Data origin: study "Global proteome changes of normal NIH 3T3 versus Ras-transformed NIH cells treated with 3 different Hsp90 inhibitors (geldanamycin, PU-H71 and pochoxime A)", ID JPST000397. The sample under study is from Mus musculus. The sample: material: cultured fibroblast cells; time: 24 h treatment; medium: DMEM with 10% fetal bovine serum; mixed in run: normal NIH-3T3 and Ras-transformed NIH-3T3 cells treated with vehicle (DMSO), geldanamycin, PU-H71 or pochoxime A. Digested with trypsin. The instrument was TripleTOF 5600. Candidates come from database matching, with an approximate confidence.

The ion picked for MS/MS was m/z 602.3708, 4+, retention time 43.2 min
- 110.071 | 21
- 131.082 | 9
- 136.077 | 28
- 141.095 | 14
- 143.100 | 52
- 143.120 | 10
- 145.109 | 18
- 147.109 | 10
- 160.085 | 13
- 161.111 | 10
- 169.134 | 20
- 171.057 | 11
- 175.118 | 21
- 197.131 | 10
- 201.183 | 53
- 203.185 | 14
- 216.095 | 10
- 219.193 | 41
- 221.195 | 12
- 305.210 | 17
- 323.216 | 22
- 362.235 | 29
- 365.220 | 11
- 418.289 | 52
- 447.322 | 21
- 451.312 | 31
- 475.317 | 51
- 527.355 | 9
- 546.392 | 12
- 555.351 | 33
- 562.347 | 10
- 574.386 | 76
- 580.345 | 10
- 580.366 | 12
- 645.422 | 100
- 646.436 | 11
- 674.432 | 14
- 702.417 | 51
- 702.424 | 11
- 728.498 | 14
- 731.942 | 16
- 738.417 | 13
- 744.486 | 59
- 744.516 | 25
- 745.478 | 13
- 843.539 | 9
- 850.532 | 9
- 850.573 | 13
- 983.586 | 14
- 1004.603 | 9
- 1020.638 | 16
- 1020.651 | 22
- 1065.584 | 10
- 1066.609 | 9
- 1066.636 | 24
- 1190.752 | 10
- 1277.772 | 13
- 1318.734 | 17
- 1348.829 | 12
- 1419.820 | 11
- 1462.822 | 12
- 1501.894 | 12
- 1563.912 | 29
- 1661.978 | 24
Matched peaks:
| m/z | ion |
|---|---|
| 175.118 | y1 |
| 850.532 | y5 |
| 1020.651 | y7 |
| 1190.752 | y9 |
| 1277.772 | y10 |
| 1348.829 | y11 |
| 731.942 | y13(2+) |
| 1563.912 | y14 |
| 362.235 | b1 |
| 475.317 | b2 |
| 574.386 | b3 |
| 645.422 | b4 |
| 744.486 | b5 |
| 447.322 | a2 |
| 546.392 | a3 |
| 305.210 | intact tag |
Peptide: [iTRAQ8plex]-GLVAVVTGGASGLGLATAK[iTRAQ8plex]R (0.99)
PTMs: an iTRAQ 8-plex tag on the N-terminus and an iTRAQ 8-plex tag on K19 | Elemental formula: C92[13C]14H188N30[15N]2O30 | Calculated monoisotopic mass: 2405.4580 Da | Precursor mass error: -1.6 ppm | Explained intensity: 36% | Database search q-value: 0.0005 | Protein: 3-hydroxyacyl-CoA dehydrogenase type-2 (Hsd17b10, A2AFQ2) | Protein positions: 10-29 | Species: Mus musculus | Observed mass: 2405.454 Da